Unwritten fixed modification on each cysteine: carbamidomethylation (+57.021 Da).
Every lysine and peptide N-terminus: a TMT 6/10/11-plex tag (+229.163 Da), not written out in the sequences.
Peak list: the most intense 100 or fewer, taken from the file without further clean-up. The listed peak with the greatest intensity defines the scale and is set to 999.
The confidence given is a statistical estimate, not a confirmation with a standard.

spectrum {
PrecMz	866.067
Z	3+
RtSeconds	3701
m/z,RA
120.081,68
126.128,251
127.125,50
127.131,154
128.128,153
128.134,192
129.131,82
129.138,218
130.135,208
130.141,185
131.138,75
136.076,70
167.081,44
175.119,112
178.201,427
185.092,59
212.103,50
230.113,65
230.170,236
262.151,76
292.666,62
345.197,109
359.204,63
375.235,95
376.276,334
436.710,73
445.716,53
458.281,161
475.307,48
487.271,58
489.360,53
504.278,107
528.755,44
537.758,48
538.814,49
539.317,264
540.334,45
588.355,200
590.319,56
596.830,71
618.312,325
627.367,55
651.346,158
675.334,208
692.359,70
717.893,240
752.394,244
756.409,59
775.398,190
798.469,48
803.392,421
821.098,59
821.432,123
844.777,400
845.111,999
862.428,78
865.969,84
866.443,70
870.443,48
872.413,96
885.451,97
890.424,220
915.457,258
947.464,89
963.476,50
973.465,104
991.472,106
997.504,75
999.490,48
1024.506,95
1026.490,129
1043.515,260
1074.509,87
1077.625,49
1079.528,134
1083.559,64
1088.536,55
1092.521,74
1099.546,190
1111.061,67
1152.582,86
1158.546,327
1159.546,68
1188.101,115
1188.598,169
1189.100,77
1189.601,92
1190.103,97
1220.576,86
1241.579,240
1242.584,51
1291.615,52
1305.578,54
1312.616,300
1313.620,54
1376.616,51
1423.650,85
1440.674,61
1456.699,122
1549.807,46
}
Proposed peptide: DLCGQSTTQAM[Oxidation]DQYTFELSR (confident)
Calculated mass: 2595.1784 Da | Bonds covered: 19 of 19 | From protein: Vitamin D-binding protein (Gc, P21614) | Protein positions: 333-352 | Organism: Mus musculus | Order not shown by the fragments: none
Assigned peaks: 120.081 (imm F) | 126.128 (tag reporter) | 127.125 (tag reporter) | 127.131 (tag reporter) | 128.128 (tag reporter) | 128.134 (tag reporter) | 129.131 (tag reporter) | 129.138 (tag reporter) | 130.135 (tag reporter) | 130.141 (tag reporter) | 131.138 (tag reporter) | 136.076 (imm Y) | 175.119 (y1) | 230.170 (cleaved tag) | 262.151 (y2) | 345.197 (b1) | 375.235 (y3) | 458.281 (b2) | 504.278 (y4) | 590.319 (a3) | 618.312 (b3) | 651.346 (y5) | 675.334 (b4) | 752.394 (y6) | 775.398 (a5) | 803.392 (b5) | 862.428 (a6) | 872.413 (b6-H2O) | 890.424 (b6) | 915.457 (y7) | 963.476 (a7) | 973.465 (b7-H2O) | 991.472 (b7) | 1026.490 (y8-NH3) | 1043.515 (y8) | 1074.509 (b8-H2O) | 1092.521 (b8) | 1158.546 (y9) | 1159.546 (y9 isotope) | 1220.576 (b9) | 1241.579 (y10-CH4SO) | 1242.584 (y10-CH4SO isotope) | 1291.615 (b10) | 1305.578 (y10) | 1312.616 (y11-CH4SO) | 1313.620 (y11-CH4SO isotope) | 1376.616 (y11) | 1440.674 (y12-CH4SO)

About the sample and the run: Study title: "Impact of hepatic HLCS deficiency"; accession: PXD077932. The sample material stems from Mus musculus. Recorded for this sample: run type: fraction series; material: liver; genotype: Hlcs floxed; time: 24 h fasted; tmt mix: eGFP-injected control and iCre-injected Hlcs liver knockout; fraction: 18. Peptides were produced with trypsin as the protease. Instrument: Orbitrap Fusion Lumos; fragmentation: HCD.